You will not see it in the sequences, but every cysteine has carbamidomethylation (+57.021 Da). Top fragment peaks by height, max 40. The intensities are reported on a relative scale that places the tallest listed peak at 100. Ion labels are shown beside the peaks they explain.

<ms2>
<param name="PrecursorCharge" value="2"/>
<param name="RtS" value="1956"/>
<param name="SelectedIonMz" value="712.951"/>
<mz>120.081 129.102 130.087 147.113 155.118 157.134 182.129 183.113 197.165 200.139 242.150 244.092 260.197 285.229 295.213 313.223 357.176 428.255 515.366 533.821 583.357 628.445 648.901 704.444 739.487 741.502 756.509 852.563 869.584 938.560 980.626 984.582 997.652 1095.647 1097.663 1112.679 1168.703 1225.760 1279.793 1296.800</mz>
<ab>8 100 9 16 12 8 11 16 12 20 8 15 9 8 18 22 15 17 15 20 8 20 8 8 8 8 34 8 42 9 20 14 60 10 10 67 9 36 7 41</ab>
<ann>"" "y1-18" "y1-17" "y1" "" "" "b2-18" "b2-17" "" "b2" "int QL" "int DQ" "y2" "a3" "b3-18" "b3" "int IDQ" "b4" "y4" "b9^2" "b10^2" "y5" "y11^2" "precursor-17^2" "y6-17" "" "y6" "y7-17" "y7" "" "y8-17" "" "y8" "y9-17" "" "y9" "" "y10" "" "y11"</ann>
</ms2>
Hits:
1. KAIDQLQLRVLK (high)
Explained intensity: 88%; Observed mass: 1423.887 Da

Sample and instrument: Sample details: run type: standard. MS/MS fragmentation: HCD. Origin: chemical peptide synthesis.